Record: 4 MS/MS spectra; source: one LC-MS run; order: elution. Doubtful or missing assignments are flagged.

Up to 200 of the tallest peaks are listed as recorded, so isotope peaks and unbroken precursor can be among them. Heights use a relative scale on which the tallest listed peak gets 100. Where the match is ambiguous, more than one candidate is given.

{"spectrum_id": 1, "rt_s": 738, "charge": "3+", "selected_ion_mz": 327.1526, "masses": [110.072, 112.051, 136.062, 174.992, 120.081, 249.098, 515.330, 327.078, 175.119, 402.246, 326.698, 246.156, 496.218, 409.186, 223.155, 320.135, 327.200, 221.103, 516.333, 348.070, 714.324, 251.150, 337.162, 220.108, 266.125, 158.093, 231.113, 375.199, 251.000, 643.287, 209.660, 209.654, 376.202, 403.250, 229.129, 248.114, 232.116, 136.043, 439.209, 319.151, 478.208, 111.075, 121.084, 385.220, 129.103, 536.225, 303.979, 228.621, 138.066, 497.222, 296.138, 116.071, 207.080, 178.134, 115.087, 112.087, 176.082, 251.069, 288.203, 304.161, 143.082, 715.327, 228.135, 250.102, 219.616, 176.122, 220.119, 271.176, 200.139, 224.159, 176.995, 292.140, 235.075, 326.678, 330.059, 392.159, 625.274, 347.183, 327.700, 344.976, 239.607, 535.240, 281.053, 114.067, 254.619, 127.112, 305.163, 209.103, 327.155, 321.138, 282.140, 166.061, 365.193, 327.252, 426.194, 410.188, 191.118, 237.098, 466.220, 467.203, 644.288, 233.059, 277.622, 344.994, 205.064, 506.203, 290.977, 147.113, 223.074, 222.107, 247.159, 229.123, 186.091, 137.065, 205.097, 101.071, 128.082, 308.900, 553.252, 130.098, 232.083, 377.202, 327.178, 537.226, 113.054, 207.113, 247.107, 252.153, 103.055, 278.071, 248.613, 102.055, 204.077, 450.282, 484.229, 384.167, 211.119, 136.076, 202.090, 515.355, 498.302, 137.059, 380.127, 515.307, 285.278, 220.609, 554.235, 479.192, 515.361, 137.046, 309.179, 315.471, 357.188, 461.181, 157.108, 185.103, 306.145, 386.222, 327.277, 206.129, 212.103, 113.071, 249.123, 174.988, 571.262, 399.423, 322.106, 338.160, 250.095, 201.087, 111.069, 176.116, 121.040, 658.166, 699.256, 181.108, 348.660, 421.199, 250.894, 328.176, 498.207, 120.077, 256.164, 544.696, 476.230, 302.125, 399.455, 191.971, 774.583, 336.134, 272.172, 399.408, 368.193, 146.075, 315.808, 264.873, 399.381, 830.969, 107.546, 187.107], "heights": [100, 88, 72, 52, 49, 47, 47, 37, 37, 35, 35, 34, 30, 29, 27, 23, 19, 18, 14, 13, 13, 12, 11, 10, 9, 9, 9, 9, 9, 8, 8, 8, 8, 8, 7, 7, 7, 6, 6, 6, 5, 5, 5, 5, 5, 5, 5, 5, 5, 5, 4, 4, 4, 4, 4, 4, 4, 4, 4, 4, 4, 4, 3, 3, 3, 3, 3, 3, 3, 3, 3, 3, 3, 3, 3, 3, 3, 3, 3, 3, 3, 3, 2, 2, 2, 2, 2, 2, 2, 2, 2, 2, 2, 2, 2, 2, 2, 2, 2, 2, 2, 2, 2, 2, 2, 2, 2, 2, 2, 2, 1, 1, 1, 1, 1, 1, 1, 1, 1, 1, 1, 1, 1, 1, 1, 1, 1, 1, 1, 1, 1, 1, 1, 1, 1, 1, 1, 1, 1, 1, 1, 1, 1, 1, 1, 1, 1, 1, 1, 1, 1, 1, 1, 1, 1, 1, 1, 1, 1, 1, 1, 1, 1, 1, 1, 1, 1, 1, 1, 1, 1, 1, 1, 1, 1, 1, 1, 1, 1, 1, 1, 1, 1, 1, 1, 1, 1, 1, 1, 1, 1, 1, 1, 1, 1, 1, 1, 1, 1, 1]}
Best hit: QHAFSM[Dioxidation]AR
Reliability: 90%
Monoisotopic mass: 978.4341 Da | Order not shown by the fragments: none
Identified fragments: 101.07 a1+; 110.07 imm(H); 111.08 imm(H) 13C; 112.09 imm(R-NH3); 120.08 imm(F); 121.08 imm(F) 13C; 157.11 y1-H2O+; 158.09 y1-NH3+; 175.12 y1+; 176.12 y1+ 13C; 181.11 HA-CO internal; 205.10 y3++; 207.08 M[Dioxidation]A-CO internal; 209.10 HA internal; 223.07 SM[Dioxidation]-CO internal; 229.13 y2-NH3+; 233.06 SM[Dioxidation]-H2O internal; 235.08 M[Dioxidation]A internal; 239.61 y4-H2O++; 246.16 y2+; 247.16 y2+ 13C; 248.11 b2-H2O+; 248.61 y4++; 249.10 b2-NH3+; 250.10 b2-NH3+ 13C; 251.07 SM[Dioxidation] internal; 266.13 b2+; 277.62 b5-NH3++; 306.15 AFS internal; 319.15 b3-H2O+; 320.14 b3-NH3+; 321.14 b3-NH3+ 13C; 322.11 SM[Dioxidation]A internal; 337.16 b3+; 348.66 y6-H2O++; 392.16 y3-NH3+; 409.19 y3+; 410.19 y3+ 13C; 426.19 y7++; 466.22 b4-H2O+; 467.20 b4-NH3+; 478.21 y4-H2O+; 479.19 y4-NH3+; 484.23 b4+; 496.22 y4+; 497.22 y4+ 13C; 553.25 b5-H2O+; 554.24 b5-NH3+; 571.26 b5+; 625.27 y5-H2O+; 643.29 y5+; 644.29 y5+ 13C; 714.32 y6+; 715.33 y6+ 13C

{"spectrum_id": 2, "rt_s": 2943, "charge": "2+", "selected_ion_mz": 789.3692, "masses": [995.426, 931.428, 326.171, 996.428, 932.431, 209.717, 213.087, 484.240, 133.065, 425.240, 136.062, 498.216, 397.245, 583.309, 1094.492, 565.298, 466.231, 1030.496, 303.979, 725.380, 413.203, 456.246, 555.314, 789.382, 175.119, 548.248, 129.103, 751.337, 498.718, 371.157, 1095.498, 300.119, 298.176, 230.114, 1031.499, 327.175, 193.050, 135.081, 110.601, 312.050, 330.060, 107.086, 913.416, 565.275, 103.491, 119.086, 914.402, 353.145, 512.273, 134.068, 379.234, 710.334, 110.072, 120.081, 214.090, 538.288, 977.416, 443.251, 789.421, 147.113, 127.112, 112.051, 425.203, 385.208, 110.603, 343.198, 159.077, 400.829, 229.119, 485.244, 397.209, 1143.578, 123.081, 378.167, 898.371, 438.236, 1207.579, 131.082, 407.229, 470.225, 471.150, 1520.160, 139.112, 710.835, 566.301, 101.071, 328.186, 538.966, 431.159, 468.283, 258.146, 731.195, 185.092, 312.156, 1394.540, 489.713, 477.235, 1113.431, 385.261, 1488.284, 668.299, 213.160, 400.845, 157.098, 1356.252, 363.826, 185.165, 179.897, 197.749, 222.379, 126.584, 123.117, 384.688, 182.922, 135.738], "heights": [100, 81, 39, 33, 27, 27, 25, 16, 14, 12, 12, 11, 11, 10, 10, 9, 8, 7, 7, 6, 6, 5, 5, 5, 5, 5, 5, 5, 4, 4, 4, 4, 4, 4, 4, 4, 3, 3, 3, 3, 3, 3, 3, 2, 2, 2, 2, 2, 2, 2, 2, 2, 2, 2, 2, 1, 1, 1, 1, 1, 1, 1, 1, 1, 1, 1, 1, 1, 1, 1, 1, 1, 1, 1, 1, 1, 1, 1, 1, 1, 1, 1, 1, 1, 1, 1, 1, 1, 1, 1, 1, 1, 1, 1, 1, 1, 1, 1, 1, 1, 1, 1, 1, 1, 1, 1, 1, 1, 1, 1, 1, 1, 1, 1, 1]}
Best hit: ASPDLVPM[Oxidation]GEW[Dioxidation]TAR
Reliability: 85%
Monoisotopic mass: 1576.7192 Da | Order not shown by the fragments: A1-S2, P3-D4, G9-E10, W11-A13
Identified fragments: 131.08 a2+; 159.08 b2+; 175.12 y1+; 300.12 SPD internal; 326.17 PDL internal; 327.18 PDL internal 13C; 328.19 DLV internal; 353.15 b4-H2O+; 371.16 b4+; 413.20 SPDL internal; 425.24 PDLV internal; 431.16 PM[Oxidation]GE internal; 456.25 a5+; 466.23 b5-H2O+; 484.24 b5+; 485.24 b5+ 13C; 498.22 y8++; 498.72 y8++ 13C; 548.25 y4-NH3+; 555.31 a6+; 565.28 y4+; 565.30 b6-H2O+; 566.30 b6-H2O+ 13C; 583.31 b6+; 710.33 y12++; 710.84 y12++ 13C; 751.34 y6+; 898.37 y7+; 931.43 y8-CH4SO+; 932.43 y8-CH4SO+ 13C; 977.42 y8-H2O+; 995.43 y8+; 996.43 y8+ 13C; 1030.50 y9-CH4SO+; 1031.50 y9-CH4SO+ 13C; 1094.49 y9+; 1095.50 y9+ 13C; 1143.58 y10-CH4SO+; 1207.58 y10+

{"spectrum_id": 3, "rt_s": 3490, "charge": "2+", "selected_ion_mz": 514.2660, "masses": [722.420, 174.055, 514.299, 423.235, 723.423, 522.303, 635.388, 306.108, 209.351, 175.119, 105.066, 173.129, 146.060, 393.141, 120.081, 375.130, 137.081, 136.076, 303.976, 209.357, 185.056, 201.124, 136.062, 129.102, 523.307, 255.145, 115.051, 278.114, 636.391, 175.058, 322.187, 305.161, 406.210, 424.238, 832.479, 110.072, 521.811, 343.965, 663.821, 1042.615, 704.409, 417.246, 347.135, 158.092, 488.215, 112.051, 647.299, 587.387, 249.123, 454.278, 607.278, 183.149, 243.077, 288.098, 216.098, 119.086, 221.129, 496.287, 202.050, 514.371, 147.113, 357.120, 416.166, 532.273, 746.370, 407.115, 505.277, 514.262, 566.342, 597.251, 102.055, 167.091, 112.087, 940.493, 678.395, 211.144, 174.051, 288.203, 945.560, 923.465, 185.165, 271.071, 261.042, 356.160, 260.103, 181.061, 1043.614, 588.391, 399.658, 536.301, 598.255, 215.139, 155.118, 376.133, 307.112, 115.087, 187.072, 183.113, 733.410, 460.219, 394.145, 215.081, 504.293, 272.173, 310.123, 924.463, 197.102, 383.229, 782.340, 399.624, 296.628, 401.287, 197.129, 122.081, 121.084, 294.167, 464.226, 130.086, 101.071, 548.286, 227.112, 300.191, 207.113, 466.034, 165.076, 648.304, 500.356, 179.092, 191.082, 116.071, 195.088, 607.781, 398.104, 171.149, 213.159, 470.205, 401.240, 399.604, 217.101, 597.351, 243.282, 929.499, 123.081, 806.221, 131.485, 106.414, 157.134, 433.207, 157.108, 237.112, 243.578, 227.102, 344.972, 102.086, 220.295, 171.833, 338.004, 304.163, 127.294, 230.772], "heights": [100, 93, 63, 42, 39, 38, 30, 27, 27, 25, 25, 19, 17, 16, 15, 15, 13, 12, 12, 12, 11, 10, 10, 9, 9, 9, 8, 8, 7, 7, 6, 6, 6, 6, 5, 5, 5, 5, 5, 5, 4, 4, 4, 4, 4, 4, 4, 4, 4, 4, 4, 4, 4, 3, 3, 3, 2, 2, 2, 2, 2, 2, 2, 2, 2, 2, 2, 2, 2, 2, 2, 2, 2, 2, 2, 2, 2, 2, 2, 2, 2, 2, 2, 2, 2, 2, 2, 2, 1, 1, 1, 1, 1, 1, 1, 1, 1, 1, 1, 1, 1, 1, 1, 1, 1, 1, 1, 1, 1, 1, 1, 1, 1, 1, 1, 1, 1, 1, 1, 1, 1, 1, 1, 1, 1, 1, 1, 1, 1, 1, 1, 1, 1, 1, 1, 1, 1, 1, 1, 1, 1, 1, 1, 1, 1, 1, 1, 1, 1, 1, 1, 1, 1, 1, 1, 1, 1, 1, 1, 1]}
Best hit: SW[Dioxidation]SLVTFR
Reliability: 90%
Monoisotopic mass: 1026.5134 Da | Order not shown by the fragments: none
Identified fragments: 112.09 imm(R-NH3); 120.08 imm(F); 121.08 imm(F) 13C; 157.11 y1-H2O+; 158.09 y1-NH3+; 173.13 SL-CO internal; 175.12 y1+; 183.11 SL-H2O internal; 185.17 LV-CO internal; 201.12 SL internal; 213.16 LV internal; 221.13 TF-CO internal; 249.12 TF internal; 278.11 a2+; 288.10 b2-H2O+; 300.19 SLV internal; 305.16 y2-NH3+; 306.11 b2+; 307.11 b2+ 13C; 322.19 y2+; 375.13 b3-H2O+; 376.13 b3-H2O+ 13C; 393.14 b3+; 394.15 b3+ 13C; 401.24 SLVT internal; 406.21 y3-NH3+; 423.24 y3+; 424.24 y3+ 13C; 488.22 b4-H2O+; 504.29 y4-H2O+; 505.28 y4-NH3+; 514.26 precursor++; 522.30 y4+; 523.31 y4+ 13C; 635.39 y5+; 636.39 y5+ 13C; 704.41 y6-H2O+; 722.42 y6+; 723.42 y6+ 13C; 923.47 y7-NH3+; 924.46 y7-NH3+ 13C; 940.49 y7+

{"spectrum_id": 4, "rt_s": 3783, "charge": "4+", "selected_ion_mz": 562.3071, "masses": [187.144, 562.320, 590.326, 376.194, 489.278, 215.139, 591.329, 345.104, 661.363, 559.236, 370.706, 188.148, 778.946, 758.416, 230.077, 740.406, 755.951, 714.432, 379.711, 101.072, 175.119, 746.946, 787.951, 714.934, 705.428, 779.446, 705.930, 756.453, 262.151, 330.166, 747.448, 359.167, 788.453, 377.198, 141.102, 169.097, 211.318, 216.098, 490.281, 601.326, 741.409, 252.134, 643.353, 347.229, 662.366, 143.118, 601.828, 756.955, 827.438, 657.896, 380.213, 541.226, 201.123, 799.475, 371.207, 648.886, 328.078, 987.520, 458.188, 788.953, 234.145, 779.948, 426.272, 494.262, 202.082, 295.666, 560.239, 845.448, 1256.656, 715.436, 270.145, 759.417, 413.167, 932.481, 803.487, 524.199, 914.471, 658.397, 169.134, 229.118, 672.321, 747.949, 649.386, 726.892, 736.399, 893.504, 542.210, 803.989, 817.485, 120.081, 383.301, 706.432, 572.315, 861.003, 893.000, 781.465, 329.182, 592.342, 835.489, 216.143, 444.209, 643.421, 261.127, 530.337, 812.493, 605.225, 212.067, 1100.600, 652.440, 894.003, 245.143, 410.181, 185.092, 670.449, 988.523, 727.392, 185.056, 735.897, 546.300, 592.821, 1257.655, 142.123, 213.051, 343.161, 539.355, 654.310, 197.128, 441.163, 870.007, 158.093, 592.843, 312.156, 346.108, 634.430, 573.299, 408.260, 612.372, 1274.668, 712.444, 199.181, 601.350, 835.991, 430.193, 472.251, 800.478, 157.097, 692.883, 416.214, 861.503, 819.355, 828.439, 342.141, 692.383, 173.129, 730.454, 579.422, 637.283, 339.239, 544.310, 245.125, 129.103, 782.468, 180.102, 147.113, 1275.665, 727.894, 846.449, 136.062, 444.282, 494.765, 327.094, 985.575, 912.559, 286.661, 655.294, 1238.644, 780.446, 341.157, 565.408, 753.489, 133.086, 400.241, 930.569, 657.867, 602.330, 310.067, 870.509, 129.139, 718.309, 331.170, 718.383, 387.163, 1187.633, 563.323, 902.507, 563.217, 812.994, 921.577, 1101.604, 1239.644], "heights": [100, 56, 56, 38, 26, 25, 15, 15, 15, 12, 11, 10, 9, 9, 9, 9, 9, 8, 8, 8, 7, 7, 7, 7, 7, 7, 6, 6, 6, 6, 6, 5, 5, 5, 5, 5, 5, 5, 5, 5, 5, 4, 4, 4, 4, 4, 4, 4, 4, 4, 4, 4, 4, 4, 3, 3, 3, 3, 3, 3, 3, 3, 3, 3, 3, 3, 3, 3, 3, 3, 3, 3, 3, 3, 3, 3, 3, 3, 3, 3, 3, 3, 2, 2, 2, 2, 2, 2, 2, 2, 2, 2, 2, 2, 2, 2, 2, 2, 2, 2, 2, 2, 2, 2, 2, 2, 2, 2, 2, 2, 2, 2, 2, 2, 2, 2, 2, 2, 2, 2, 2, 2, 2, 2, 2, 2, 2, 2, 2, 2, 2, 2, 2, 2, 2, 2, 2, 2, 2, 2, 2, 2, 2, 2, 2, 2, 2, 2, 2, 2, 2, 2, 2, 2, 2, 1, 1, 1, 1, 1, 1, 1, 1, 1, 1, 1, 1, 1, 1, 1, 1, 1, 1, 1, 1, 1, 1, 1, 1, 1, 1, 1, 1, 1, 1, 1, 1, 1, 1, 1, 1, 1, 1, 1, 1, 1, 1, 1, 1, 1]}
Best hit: none found

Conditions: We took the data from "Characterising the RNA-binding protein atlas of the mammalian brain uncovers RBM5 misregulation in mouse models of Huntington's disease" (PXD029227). The sample material stems from Mus musculus. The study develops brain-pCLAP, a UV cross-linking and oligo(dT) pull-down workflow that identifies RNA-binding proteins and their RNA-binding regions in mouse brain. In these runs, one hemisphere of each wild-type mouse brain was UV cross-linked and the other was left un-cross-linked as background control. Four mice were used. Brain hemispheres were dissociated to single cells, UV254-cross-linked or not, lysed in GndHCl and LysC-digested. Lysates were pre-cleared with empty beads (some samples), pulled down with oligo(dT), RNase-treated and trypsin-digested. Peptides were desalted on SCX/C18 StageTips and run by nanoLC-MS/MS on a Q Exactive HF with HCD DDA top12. The sample: material: brain hemisphere dissociated cells; genotype: wild type (R6/2 littermate); treatment: not cross-linked; extract: oligo(dT) pull-down of RNA-bound peptides; method: Q Exactive HF, C18 nanoLC, DDA. Protease used: trypsin. Fragmentation by HCD.